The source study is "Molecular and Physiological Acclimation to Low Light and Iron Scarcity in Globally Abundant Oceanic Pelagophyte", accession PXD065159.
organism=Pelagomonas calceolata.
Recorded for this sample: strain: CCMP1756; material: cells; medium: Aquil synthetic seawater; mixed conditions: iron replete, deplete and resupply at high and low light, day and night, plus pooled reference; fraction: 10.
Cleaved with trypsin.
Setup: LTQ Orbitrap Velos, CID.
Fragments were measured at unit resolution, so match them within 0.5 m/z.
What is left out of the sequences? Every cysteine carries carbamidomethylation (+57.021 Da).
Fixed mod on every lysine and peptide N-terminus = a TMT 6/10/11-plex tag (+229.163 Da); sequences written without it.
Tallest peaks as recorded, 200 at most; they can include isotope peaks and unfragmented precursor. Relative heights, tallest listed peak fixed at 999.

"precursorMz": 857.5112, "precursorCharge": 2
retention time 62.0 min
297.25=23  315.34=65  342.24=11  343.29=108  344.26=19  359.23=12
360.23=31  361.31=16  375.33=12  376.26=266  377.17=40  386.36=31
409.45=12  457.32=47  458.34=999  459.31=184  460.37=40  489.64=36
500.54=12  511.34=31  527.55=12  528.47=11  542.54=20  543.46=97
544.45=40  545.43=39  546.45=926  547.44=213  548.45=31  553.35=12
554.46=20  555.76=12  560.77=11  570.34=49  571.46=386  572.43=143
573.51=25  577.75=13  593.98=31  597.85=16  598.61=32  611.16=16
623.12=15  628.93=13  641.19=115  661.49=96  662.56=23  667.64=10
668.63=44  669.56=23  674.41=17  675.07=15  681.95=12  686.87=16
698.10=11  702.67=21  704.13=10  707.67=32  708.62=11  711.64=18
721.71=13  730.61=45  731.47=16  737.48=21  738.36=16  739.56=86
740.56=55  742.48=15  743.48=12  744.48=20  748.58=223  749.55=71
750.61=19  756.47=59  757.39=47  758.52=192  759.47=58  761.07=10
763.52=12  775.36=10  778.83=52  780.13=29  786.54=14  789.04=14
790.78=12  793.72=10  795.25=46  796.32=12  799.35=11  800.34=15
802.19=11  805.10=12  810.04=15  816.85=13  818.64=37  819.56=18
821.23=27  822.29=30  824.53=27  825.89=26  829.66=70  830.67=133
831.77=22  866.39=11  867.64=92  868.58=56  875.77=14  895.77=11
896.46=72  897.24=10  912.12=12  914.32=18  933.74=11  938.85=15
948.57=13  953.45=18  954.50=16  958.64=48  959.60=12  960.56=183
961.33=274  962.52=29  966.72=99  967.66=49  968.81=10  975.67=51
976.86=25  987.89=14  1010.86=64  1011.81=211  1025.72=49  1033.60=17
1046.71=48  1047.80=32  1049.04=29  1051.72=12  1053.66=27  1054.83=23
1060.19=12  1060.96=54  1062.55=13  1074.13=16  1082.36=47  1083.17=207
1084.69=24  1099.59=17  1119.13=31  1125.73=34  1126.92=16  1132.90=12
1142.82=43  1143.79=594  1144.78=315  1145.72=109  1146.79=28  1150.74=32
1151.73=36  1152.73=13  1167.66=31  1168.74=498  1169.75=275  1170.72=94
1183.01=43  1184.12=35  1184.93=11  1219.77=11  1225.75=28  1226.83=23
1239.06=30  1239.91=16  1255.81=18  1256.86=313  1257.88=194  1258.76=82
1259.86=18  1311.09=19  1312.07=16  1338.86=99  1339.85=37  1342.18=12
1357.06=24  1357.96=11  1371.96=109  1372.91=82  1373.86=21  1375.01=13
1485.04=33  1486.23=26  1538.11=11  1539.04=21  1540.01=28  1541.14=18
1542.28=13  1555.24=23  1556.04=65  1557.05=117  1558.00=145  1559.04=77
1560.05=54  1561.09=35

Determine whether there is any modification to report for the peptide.
No, none.

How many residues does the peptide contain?
12 residues long.

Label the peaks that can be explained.
376.26 y1
546.45 y3
661.49 y4
748.58 y5
975.67 y7
1046.71 y8
1143.79 y9
1256.86 y10
1371.96 y11
343.29 b1
458.34 b2
571.46 b3
668.63 b4
739.56 b5
867.64 b6
966.72 b7
1053.66 b8
1168.74 b9
1225.75 b10
1338.86 b11
730.61 y5-H2O
829.66 y6-H2O
958.64 y7-NH3
1125.73 y9-H2O
1150.74 b9-H2O
1151.73 b9-NH3
315.34 a1
543.46 a3
1025.72 a8
377.17 y1 M+1
459.31 b2 M+1
547.44 y3 M+1
662.56 y4 M+1
669.56 b4 M+1
749.55 y5 M+1
868.58 b6 M+1
959.60 y7-NH3 M+1
967.66 b7 M+1
976.86 y7 M+1
1047.80 y8 M+1
1126.92 y9-H2O M+1
1144.78 y9 M+1
1152.73 b9-NH3 M+1
1169.75 b9 M+1
1226.83 b10 M+1
1257.88 y10 M+1
1339.85 b11 M+1
1372.91 y11 M+1

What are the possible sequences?
IDLPAQVSDGIK (confident, 99%)

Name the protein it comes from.
H(+)-exporting diphosphatase (PECAL_2P14080, A0A8J2SDE3), residues 37 to 48.

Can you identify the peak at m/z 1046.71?
The peak at m/z 1046.71 belongs to y8, i.e. the last 8 residues (AQVSDGIK), charge 1+.

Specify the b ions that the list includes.
b1, b2, b3, b4, b5, b6, b7, b8, b9, b10 and b11.